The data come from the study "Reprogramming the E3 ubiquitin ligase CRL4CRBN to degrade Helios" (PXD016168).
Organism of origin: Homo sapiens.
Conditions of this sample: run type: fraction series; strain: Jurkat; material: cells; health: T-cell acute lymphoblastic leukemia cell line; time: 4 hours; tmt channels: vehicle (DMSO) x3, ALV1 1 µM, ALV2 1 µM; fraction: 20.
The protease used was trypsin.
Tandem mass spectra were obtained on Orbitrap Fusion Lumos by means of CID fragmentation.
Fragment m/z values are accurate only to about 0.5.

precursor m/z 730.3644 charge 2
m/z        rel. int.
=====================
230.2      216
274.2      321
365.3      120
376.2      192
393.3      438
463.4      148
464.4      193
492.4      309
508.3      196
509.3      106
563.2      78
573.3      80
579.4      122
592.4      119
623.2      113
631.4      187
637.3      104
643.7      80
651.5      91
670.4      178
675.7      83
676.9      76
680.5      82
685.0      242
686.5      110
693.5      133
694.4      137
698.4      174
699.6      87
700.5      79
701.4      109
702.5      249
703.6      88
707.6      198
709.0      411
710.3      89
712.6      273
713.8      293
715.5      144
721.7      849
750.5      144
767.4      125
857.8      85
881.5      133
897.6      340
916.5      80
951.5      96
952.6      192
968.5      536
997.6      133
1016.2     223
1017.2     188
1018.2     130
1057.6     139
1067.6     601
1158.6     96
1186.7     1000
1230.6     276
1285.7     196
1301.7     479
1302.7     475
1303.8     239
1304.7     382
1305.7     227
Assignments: 274.2 -> y2; 563.2 -> y4; 767.4 -> y6; 881.5 -> y7; 968.5 -> y8; 1067.6 -> y9; 393.3 -> b1; 492.4 -> b2; 579.4 -> b3; 693.5 -> b4; 750.5 -> b5; 897.6 -> b6; 1057.6 -> b7; 1186.7 -> b8; 1285.7 -> b9; 951.5 -> y8-NH3; 365.3 -> a1; 464.4 -> a2; 1158.6 -> a8; 721.7 -> precursor-H2O(2+)
Likeliest peptide: (tmt)-YVSNGFC(cam)EVR (secure, 99%)
Mods: a TMT 6/10/11-plex tag on the N-terminus and carbamidomethylation on C7 | Error: +1.0 ppm | Cleavages seen: 9 of 9 | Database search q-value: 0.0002 | Stretches of unproven order: none